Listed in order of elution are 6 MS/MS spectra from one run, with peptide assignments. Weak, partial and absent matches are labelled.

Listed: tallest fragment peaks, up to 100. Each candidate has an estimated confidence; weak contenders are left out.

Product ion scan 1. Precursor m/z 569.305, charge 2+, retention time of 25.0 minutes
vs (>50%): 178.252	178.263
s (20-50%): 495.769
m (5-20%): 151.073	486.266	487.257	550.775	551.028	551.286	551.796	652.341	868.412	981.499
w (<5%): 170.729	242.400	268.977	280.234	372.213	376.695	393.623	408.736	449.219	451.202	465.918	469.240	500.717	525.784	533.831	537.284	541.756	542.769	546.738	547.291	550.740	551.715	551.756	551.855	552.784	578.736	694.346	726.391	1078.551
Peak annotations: y5 (652.341), b4 (486.266), y4 (551.286), y8 (981.499), y7 (868.412), b6-NH3 (726.391), b4-NH3 (469.240), b6 2+ (372.213)
Best candidate: RLSETRTQF (probable)
Matched intensity: 15%
Protein's organism: Homo sapiens

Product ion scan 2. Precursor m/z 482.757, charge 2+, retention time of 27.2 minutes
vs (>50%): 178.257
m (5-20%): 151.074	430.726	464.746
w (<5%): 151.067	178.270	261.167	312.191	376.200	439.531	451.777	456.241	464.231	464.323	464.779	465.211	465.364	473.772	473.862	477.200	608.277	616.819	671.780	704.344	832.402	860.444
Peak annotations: no assignments
Best candidate: none found

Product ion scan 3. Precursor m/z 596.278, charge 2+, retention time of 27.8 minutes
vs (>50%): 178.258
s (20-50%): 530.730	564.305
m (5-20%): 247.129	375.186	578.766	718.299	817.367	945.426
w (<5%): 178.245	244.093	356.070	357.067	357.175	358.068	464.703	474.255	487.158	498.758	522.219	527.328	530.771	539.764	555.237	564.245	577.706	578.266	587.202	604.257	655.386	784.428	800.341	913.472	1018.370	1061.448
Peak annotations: b10 2+ (530.730), b8 (817.367), b9 (945.426), b7 (718.299), y3 (375.186), y2 (247.129), y3-H2O (357.175), y4 (474.255), b6 (604.257), b10-NH3 2+ (522.219), b8-NH3 (800.341), b9-NH3 2+ (464.703)
Best candidate: SGDKSENVQDL (confident)
Matched intensity: 36%
Protein's organism: Homo sapiens
Probable co-eluting peptide: REKLQEEM[+15.9949]L, 2+, precursor 596.31. Ions: b4 (527.328), b5 (655.386), b6 (784.428), b7 (913.472)

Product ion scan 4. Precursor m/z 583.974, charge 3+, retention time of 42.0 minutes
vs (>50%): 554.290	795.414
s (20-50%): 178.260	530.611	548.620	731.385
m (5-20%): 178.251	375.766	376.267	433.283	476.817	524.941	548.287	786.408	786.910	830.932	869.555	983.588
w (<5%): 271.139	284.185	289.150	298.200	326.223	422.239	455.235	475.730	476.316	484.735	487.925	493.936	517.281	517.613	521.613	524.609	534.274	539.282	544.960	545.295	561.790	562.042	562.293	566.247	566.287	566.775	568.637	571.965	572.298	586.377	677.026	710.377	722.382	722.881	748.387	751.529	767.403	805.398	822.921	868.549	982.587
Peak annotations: b14 2+ (795.414), b13 2+ (731.385), b15 2+ (830.932), b14-H2O 2+ 13C (786.910), b14-H2O 2+ (786.408), y3-H2O (271.139), y3 (289.150), b9 2+ (534.274), b13-H2O 2+ 13C (722.881), b13-H2O 2+ (722.382), int. PPVQ (422.239)
Best candidate: LAHHFGKEFTPPVQAA (probable)
Matched intensity: 32%
Protein's organism: Homo sapiens

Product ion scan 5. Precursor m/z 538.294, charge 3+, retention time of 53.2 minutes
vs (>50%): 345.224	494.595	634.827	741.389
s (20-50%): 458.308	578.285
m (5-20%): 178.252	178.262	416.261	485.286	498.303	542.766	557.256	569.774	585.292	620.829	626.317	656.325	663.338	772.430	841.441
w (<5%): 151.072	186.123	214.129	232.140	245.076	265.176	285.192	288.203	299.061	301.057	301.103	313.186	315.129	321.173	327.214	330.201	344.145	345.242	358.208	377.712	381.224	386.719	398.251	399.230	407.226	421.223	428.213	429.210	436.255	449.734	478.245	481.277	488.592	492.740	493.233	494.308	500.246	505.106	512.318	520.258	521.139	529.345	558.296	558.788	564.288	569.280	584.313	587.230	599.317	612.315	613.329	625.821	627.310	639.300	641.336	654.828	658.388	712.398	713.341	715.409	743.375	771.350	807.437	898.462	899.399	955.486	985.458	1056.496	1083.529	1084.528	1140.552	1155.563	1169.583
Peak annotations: b15 2+ (741.389), y3 (345.224), b13 2+ (634.827), y4 (458.308), b12 2+ (578.285), b8 (841.441), b11 2+ (542.766), b13-NH3 2+ (626.317), y8 (772.430), y13-NH3 2+ (656.325), b5 (498.303), b14 2+ (663.338), b12-NH3 2+ (569.774), b6 (613.329), b13-H2O 2+ (625.821), y2 (288.203), y7 (715.409), b9 (898.462), int. ALGR (398.251), b11 (1084.528), b12-H2O 2+ (569.280), y6 (658.388), b2 (186.123), y8 2+ (386.719), b8 2+ (421.223), int. VNVD (428.213), b9 2+ (449.734), y7 2+ (358.208), y5 2+ (265.176), y5 (529.345), int. VDE (344.145), b10 (955.486), y5-NH3 (512.318), y3-H2O (327.214), y9 2+ (436.255), b10 2+ (478.245), b4-H2O (381.224), b3 (285.192), y8-H2O 2+ (377.712), int. DE (245.076), int. GGEA (315.129), int. GR (214.129), b5-NH3 (481.277), b12 (1155.563), int. VNV (313.186), b14-NH3 2+ (654.828)
Best candidate: GKVNVDEVGGEALGRL (probable)
Matched intensity: 70%

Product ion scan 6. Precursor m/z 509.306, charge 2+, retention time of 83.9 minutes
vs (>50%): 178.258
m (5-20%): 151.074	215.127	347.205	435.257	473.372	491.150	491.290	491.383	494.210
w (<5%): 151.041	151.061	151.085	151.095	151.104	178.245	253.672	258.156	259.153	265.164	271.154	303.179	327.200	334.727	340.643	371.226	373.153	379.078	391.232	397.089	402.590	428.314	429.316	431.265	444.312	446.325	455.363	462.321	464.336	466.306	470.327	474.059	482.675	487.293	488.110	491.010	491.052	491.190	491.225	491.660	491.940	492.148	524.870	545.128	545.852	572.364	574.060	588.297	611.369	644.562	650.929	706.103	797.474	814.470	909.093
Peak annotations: no assignments
Best candidate: no reliable match

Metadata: The biological source of the sample is Homo sapiens. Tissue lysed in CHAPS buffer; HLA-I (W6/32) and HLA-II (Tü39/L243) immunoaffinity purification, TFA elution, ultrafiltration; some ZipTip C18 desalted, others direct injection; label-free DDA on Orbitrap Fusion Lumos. The sample: material: brain tumor tissue; clinical group: medulloblastoma; extract: HLA class I immunoprecipitation (W6/32). No protease step here; the peptides were measured undigested. Spectra were acquired by CID fragmentation; the instrument was Orbitrap Fusion Lumos.